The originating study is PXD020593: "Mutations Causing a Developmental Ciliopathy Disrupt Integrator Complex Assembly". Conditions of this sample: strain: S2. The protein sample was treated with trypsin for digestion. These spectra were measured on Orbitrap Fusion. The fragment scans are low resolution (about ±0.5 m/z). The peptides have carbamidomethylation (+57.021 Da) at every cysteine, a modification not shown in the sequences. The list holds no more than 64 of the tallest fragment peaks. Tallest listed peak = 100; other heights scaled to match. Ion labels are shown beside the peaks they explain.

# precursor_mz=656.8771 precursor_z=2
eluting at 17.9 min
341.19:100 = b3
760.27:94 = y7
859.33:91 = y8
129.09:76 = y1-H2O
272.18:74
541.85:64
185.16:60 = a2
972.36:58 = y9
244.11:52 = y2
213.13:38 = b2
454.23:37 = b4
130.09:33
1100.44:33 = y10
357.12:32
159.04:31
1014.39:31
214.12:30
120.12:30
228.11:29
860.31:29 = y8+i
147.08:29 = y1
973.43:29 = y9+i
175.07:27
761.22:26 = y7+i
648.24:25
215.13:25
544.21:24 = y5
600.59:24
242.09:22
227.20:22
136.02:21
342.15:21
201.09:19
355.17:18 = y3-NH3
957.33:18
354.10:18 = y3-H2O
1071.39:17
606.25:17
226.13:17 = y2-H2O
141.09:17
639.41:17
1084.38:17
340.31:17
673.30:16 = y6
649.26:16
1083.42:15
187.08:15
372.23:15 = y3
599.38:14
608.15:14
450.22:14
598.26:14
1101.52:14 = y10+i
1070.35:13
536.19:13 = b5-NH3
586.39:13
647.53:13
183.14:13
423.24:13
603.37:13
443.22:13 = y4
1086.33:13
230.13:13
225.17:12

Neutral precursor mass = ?
The expression (m/z − 1.00728) × 2 evaluates to 1311.740 Da.

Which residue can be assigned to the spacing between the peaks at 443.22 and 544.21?
The peaks are 100.99 apart, matching threonine (T) with residue mass 101.05.

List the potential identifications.
IVQLVSETAQPK
Reliability: confident, 99%